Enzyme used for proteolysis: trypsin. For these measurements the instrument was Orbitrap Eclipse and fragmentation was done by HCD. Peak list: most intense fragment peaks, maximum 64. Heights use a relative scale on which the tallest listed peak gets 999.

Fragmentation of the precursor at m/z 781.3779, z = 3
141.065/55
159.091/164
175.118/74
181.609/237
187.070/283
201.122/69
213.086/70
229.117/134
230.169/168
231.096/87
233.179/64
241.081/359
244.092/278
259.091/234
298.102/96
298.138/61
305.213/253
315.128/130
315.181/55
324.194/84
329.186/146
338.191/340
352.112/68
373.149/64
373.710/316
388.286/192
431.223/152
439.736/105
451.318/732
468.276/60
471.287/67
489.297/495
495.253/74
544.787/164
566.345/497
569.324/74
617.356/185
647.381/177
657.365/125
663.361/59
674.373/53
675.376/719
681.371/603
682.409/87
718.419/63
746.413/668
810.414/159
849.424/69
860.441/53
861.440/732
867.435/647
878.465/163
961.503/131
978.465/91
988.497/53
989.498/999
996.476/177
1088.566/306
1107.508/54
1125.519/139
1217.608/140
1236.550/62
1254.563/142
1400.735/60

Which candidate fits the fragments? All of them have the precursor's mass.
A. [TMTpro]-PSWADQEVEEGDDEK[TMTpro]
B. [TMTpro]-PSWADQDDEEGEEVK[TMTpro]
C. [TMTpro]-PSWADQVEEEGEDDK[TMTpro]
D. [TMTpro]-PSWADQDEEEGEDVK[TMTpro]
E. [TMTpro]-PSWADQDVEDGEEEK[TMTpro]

C, sequence [TMTpro]-PSWADQVEEEGEDDK[TMTpro].

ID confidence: near certain
Fragment matches: 451.32 y1, 566.35 y2, 681.37 y3, 810.41 y4, 867.44 y5, 996.48 y6, 1125.52 y7, 1254.56 y8, 489.30 b2, 675.38 b3, 746.41 b4, 861.44 b5, 989.50 b6, 1088.57 b7, 1217.61 b8, 663.36 y3-H2O, 849.42 y5-H2O, 978.47 y6-H2O, 1107.51 y7-H2O, 1236.55 y8-H2O, 471.29 b2-H2O, 657.37 b3-H2O, 647.38 a3, 718.42 a4, 961.50 a6, 187.07 internal-AD, 201.12 internal-VE-CO, 229.12 internal-VE, 231.10 internal-EE-CO, 241.08 internal-EE-H2O, 244.09 internal-DQ, 259.09 internal-EE, 315.13 internal-ADQ, 373.15 internal-WAD, 159.09 W immonium, 305.21 tag ion